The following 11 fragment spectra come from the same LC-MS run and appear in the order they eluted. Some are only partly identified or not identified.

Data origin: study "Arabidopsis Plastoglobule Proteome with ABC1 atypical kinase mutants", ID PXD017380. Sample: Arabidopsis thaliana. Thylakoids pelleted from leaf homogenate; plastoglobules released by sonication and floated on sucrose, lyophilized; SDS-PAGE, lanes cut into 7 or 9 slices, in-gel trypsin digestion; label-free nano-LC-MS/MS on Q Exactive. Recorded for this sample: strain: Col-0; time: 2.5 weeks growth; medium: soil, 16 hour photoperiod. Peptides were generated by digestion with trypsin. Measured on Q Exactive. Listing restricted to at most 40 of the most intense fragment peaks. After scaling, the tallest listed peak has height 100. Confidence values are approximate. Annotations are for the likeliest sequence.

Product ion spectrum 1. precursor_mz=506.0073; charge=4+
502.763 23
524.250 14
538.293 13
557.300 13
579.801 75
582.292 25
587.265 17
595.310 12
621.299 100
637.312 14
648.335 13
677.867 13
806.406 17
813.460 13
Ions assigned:
524.250	y4
621.299	y5
806.406	y7
502.763	y9(2+)
579.801	y11(2+)
637.312	y12(2+)
582.292	y16(3+)
Assignment: YIDDLKDPGPTGKPYS(+27.99)AR
Est. probability: 0.35
Alternative assignments: none of these (prob. 0.65)

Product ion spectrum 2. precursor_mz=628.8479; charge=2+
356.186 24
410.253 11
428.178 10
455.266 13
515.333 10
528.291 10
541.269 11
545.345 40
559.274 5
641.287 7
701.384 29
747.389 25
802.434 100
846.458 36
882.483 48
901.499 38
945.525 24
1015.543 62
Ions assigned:
701.384	y7
802.434	y8
901.499	y9
1015.543	y10
455.266	b5
Assignment: AAVNVTADASIPK
Est. probability: 0.90
Alternative assignments: none
Calculated monoisotopic mass: 1255.6772 Da; Protein's organism: Arabidopsis thaliana; Residues the ladder does not order: A1-V3, A7-K13

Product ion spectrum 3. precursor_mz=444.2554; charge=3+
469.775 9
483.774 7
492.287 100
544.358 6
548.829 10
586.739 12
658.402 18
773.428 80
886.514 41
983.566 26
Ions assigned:
544.358	y4
658.402	y5
773.428	y6
886.514	y7
983.566	y8
492.287	y8(2+)
548.829	y9(2+)
483.774	y8-17(2+)
Assignment: YALPIDNK(+57.02)AIR
Est. probability: 0.70
Alternative assignments: none of these (prob. 0.30)

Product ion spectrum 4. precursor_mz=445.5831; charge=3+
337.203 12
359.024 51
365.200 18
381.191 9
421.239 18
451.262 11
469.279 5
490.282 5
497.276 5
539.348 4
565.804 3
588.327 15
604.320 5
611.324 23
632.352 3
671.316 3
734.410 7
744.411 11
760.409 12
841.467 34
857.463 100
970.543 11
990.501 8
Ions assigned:
451.262	y3
588.327	y4
744.411	y6
857.463	y7
970.543	y8
611.324	y11(2+)
365.200	b4
Assignment: IGGHLP(+15.99)GVHYIR
Est. probability: 0.50
Alternative assignments: IGGHLPGVH(+15.99)YIR (prob. 0.15); IGGH(+15.99)LPGVHYIR (prob. 0.05); none of these (prob. 0.30)
Positional isomers that this scan does not fully resolve.

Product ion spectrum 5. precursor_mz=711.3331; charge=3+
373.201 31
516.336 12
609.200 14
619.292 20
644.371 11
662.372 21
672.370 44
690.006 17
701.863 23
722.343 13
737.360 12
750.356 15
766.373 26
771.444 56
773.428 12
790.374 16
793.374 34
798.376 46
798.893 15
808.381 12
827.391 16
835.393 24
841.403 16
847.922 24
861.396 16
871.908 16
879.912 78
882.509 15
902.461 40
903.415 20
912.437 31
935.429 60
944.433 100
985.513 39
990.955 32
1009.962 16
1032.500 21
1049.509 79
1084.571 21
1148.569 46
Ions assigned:
773.428	y6
902.461	y7
1049.509	y8
1148.569	y9
798.376	y13(2+)
879.912	y14(2+)
944.433	y15(2+)
1009.962	y16(2+)
985.513	y8-64
1084.571	y9-64
912.437	y15-64(2+)
935.429	y15-18(2+)
Assignment: LMEYGNM(+31.99)LVM(+15.99)EQENVKR
Est. probability: 0.85
Alternative assignments: none of these (prob. 0.15)
Calculated monoisotopic mass: 2130.9748 Da; Residues the ladder does not order: G5-L8, Q12-R17

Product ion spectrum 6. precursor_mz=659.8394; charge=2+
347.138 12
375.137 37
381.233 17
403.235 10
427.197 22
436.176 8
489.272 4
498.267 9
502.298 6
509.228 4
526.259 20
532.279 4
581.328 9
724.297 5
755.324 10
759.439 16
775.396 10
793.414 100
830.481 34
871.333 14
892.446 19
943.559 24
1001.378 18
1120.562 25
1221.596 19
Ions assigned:
581.328	y5
793.414	y7
1120.562	y10
1221.596	y11
427.197	b4
526.259	b5
775.396	y7-18
509.228	b5-17
498.267	a5
Assignment: PTNNVPDSIFSK
Est. probability: 0.90
Alternative assignments: none
Calculated monoisotopic mass: 1317.6565 Da; Residues the ladder does not order: P6-D7, S8-K12

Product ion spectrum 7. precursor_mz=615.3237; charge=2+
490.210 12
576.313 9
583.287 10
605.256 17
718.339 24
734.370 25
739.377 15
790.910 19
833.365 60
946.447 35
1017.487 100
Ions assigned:
605.256	y4
718.339	y5
833.365	y6
946.447	y7
1017.487	y8
Assignment: VLAIDIDE(+57.02)ER
Est. probability: 0.25
Alternative assignments: VLAIDIDEE(+57.02)R (prob. 0.25); VLAIDID(+57.02)EER (prob. 0.25); none of these (prob. 0.25)
Positional isomers that this scan does not fully resolve.

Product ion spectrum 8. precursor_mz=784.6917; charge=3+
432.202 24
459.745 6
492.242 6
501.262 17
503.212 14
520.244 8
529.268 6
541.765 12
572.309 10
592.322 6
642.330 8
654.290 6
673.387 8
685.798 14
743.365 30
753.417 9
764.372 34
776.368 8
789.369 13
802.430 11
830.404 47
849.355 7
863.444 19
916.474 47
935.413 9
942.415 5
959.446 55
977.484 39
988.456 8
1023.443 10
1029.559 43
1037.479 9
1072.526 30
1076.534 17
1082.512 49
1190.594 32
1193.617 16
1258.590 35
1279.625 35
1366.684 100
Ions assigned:
501.262	y5
572.309	y6
743.365	y8
830.404	y9
959.446	y10
1072.526	y11
1258.590	y13
1082.512	y21(2+)
789.369	b7
1023.443	b9
942.415	y10-17
Assignment: MGINPIM(+31.99)M(+15.99)SAGELESGNAGEPAK
Est. probability: 0.20
Alternative assignments: M(+15.99)GINPIM(+31.99)MSAGELESGNAGEPAK (prob. 0.15); none of these (prob. 0.65)
Positional isomers that this scan does not fully resolve.

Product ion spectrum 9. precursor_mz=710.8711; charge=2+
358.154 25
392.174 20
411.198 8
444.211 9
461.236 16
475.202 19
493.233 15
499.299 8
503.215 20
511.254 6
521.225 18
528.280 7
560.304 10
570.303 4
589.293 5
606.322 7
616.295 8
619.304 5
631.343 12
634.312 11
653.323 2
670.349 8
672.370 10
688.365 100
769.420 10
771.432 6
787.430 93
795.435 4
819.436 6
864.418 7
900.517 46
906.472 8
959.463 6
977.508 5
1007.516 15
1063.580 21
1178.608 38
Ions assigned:
461.236	y4
560.304	y5
631.343	y6
688.365	y7
787.430	y8
900.517	y9
1063.580	y10
1178.608	y11
521.225	b4
634.312	b5
444.211	y4-17
670.349	y7-18
769.420	y8-18
503.215	b4-18
616.295	b5-18
493.233	a4
Assignment: ELDYLVGAVSNP(+15.99)K
Est. probability: 0.70
Alternative assignments: none of these (prob. 0.30)

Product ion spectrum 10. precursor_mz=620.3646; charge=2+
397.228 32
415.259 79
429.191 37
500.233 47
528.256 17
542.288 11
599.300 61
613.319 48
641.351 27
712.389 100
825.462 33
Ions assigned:
415.259	y4
641.351	b6
712.389	b7
825.462	b8
Assignment: VIALDEAIPVTV
Est. probability: 0.85
Alternative assignments: none of these (prob. 0.15)
Calculated monoisotopic mass: 1238.7122 Da; Protein's organism: Arabidopsis thaliana; Residues the ladder does not order: V1-E6, P9-V12

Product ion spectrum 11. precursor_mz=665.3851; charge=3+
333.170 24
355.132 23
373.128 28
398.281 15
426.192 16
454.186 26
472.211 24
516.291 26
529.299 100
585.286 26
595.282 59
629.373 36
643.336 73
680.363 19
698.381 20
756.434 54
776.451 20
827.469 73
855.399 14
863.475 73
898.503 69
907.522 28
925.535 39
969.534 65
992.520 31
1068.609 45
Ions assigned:
529.299	y5
643.336	y6
756.434	y7
827.469	y8
898.503	y9
969.534	y10
1068.609	y11
373.128	b3
472.211	b4
585.286	b5
698.381	b6
925.535	b8
454.186	b4-18
680.363	b6-18
907.522	b8-18
Assignment: EDQVLIKVVAAALNPVDAK via the M+1 peak
Est. probability: 0.99
Alternative assignments: none
Calculated monoisotopic mass: 1992.1255 Da; Protein's organism: Arabidopsis thaliana; Residues the ladder does not order: E1-Q3, K7-V8, P15-K19